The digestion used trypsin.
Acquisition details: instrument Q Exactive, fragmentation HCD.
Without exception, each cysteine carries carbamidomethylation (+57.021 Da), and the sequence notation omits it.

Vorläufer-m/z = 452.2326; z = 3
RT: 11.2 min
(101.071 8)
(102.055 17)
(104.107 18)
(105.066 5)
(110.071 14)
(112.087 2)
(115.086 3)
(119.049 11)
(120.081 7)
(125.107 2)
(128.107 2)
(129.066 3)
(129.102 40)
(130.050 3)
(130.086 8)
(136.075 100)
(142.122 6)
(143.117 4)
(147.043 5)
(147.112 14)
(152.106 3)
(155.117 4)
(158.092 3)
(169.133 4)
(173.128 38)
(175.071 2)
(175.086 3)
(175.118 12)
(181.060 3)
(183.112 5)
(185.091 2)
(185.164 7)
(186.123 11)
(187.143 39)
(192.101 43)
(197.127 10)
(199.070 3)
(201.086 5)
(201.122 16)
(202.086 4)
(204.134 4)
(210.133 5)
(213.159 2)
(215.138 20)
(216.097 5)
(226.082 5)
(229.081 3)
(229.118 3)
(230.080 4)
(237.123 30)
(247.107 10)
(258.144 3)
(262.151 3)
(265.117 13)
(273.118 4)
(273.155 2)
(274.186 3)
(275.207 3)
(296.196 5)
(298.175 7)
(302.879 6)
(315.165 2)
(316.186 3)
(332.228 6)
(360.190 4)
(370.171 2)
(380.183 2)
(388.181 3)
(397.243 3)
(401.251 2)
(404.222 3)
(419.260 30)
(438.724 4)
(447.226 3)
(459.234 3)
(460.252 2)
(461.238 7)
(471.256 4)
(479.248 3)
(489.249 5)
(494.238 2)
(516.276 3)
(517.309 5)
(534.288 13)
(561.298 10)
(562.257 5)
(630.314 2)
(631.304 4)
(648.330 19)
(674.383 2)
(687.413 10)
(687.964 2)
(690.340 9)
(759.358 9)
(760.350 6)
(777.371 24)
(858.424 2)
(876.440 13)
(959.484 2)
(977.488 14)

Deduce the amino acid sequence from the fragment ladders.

Precursor (3+) at m/z 452.2326: neutral mass 1353.676 Da.

Reading the y ions from the C-terminus, with water plus a proton (19.018) as the start:
y1 147.112: +128.094 = K
y2 275.207: +128.095 = K
y3 332.228: +57.021 = G
y4 419.260: +87.032 = S
y5 534.288: +115.028 = possibly D
y6 648.330: +114.042 = N
y7 777.371: +129.041 = E
y8 876.440: +99.069 = V
y9 977.488: +101.048 = T
Last y ion to MH+: 377.20 = an unresolved gap

We read the b series from the N-terminus, starting from a proton (1.007):
b2 265.117: +264.110 = a gap, perhaps T + Y
b4 479.248: +214.131 = a gap, perhaps L/I + T

Between the cleavages of b 265.117 and y 977.488, by the precursor mass: 113.09 = L/I

That gives {264.110}LTVEN{115.028}SGKK; these steps do not settle the rest. I and L are not distinguished.

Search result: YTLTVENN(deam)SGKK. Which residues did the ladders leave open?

264.110 Da is YT, whose residues add up to 264.111.
115.028 Da is N(deam), whose residues add up to 115.027.
The whole peptide comes to 1353.678 Da, against 1353.676 measured.

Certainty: 0.98
Peak labels: y1+ +K (147.11), y2+ +K (275.21), y3+ +G (332.23), y4+ +S (419.26), y4++ (210.13), y5+ +N(deam) (534.29), y6+ +N (648.33), y7+ +E (777.37), y8+ +V (876.44), y8++ (438.72), y9+ +T (977.49), y9++ (489.25), b2+ +YT (265.12), b4+ +LT (479.25), y1-H2O+ (129.10), y1-NH3+ (130.09), y4-H2O+ (401.25), y5-H2O+ (516.28), y6-H2O+ (630.31), y6-NH3+ (631.30), y7-H2O+ (759.36), y7-NH3+ (760.35), y7-H2O++ (380.18), y8-H2O+ (858.42), y9-H2O+ (959.48), b2-H2O+ (247.11), b3-H2O+ (360.19), b4-H2O+ (461.24), a2+ (237.12), internal-TV-CO (173.13), internal-TV-H2O (183.11), internal-GK (186.12), internal-TL-CO (187.14), internal-TL-H2O (197.13), internal-TV (201.12), internal-TL (215.14), internal-VE (229.12), internal-SGK (273.16), internal-TLT-H2O (298.18), internal-TLT (316.19), internal-N(deam)SGK (388.18), immonium E (102.06), immonium Y (136.08)